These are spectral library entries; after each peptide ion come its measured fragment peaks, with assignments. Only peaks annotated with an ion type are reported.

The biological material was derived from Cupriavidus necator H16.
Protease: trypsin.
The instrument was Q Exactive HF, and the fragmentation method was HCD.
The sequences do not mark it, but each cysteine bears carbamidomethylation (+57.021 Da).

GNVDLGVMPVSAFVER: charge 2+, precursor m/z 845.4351
120.081: 51 F immonium
155.045: 39 b2-NH3
171.113: 28 internal-LG
172.072: 258 b2
175.119: 111 y1
197.128: 20 internal-PV
201.124: 36 internal-DL-CO
214.119: 31 internal-NV
215.103: 22 internal-VD
229.118: 41 internal-DL
243.145: 23 a3
254.113: 21 b3-NH3
270.181: 35 internal-LGV
271.140: 86 b3
286.140: 58 internal-DLG
304.161: 21 y2
329.146: 28 internal-NVD
368.156: 21 b4-H2O
369.140: 59 b4-NH3
385.208: 65 internal-VDLG
386.167: 123 b4
403.229: 20 y3
452.747: 20 y8²⁺
453.247: 22 y8²⁺ M+1
471.257: 44 a5
482.225: 50 b5-NH3
499.252: 108 b5
538.262: 19 b6-H2O
539.245: 68 b6-NH3
550.297: 33 y4
556.273: 78 b6
621.333: 21 y5
627.344: 25 a7
637.330: 34 b7-H2O
638.315: 89 b7-NH3
655.340: 112 b7
708.367: 72 y6
769.354: 27 b8-NH3
786.378: 49 b8
807.436: 23 y7
904.489: 1000 y8
1017.517: 20 y9-H2O
1018.515: 22 y9-H2O M+1
1035.530: 814 y9
1134.599: 203 y10
1191.620: 814 y11
1304.706: 145 y12
1419.732: 146 y13
Conf.: confident, 99%

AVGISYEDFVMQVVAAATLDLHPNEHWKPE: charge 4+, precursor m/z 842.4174
242.150: 68 internal-VAA
245.113: 724 y2
260.106: 405 internal-MQ
313.223: 248 a4
315.183: 110 internal-WK
330.166: 62 internal-TLD
341.219: 165 b4
359.174: 149 internal-VMQ
373.208: 245 y3
559.287: 81 y4
643.819: 65 y10²⁺
644.319: 68 y10²⁺ M+1
664.280: 92 internal-PNEHW
696.349: 89 y5
701.332: 99 y11²⁺
792.377: 280 internal-PNEHWK
808.396: 253 y13²⁺
835.383: 137 b8
879.433: 469 y15²⁺
906.447: 65 y16-NH3²⁺
914.952: 645 y16²⁺
955.482: 80 y17-H2O²⁺
955.986: 109 y17-H2O²⁺ M+1
964.489: 531 y17²⁺
982.452: 288 b9
1014.019: 283 y18²⁺
1036.484: 513 y8
1063.509: 218 b10-H2O
1069.546: 84 y19-NH3²⁺
1078.052: 104 y19²⁺
1078.552: 167 y19²⁺ M+1
1081.525: 1000 b10
1143.571: 154 y20²⁺
1173.540: 184 y9
1212.556: 171 b11
1286.628: 128 y10
1340.618: 321 b12
1395.675: 209 b26-H2O²⁺
1401.663: 114 y11
1439.688: 110 b13
1496.723: 282 y12-H2O
1609.802: 84 b15
Conf.: confident, 99%

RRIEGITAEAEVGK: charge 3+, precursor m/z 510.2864
129.102: 193 y1-H2O
130.086: 87 y1-NH3
147.113: 138 y1
173.093: 13 internal-TA
186.124: 101 y2-H2O
187.108: 41 y2-NH3
201.088: 22 internal-AE
204.135: 403 y2
278.172: 44 b4²⁺
303.202: 149 y3
449.266: 36 b8²⁺
503.281: 29 y5
504.283: 52 precursor-H2O³⁺
513.788: 196 b9²⁺
549.307: 213 b10²⁺
595.331: 32 b5-NH3
613.828: 1000 b11²⁺
632.328: 27 y6
663.362: 137 b12²⁺
677.874: 23 y13-H2O²⁺
691.873: 167 b13²⁺
703.361: 24 y7
708.418: 21 b6-NH3
804.410: 25 y8
1226.650: 31 b11
Conf.: confident, 99%